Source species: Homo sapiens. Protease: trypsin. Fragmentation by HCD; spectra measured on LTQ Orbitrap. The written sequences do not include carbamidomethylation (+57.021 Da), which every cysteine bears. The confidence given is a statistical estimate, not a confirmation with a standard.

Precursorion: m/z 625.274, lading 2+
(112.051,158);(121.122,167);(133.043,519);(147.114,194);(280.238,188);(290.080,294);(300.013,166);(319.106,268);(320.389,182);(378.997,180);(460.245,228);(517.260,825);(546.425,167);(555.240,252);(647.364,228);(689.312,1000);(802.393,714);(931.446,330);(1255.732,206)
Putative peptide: TGCELGDGPDTK
Estimated probability: 99%
Other contenders: none close
Mods: only the fixed ones
Bond coverage: 6 of 11
From protein: P antigen family member 1 (PAGE1, O75459)
Residues whose order the peaks leave open: T1-C3, G6-D7, P9-T11
Peak annotations:
- y1, 147.114
- y4, 460.245
- y5, 517.260
- y7, 689.312
- y8, 802.393
- y9, 931.446
- b3, 319.106
- internal CE, 290.080
- imm(C(cam)), 133.043